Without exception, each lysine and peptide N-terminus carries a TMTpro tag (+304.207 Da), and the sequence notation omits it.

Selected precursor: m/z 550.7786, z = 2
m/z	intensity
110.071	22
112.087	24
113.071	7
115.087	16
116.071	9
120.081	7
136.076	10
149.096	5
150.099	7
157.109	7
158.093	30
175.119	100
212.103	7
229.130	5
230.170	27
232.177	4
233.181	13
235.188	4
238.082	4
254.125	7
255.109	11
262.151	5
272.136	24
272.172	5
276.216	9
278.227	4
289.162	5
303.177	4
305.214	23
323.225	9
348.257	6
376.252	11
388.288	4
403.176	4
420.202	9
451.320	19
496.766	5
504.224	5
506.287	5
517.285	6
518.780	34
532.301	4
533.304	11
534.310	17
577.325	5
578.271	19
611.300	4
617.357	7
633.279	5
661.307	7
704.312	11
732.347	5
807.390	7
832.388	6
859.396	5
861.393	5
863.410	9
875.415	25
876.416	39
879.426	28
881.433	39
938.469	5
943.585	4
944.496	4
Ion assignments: y1+ (175.119); y2+ (289.162); y3+ (420.202); y5+ (578.271); b1+ (376.252); y1-H2O+ (157.109); y1-NH3+ (158.093); y2-NH3+ (272.136); y3-NH3+ (403.176); y4-NH3+ (504.224); y6-CH4SO+ (661.307); b4-CH4SO+ (617.357); a1+ (348.257); precursor-CH4SO++ (518.780); imm R-NH3 (112.087); intact tag (305.214)
Candidate sequences:
- AM(+15.99)GTMNR	0.99
Bond coverage: 5 of 6 | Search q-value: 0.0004 | Source protein: Charged multivesicular body protein 2a (CHMP2A, O43633) | Taxon: Homo sapiens | Neutral mass: 1099.543 Da

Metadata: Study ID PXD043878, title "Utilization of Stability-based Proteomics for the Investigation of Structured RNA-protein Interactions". Derived from Homo sapiens. Sample details: strain: LNCaP; material: nuclear lysate. The proteins had been digested by trypsin. Instrument: Orbitrap Exploris 480 (fragmentation by HCD).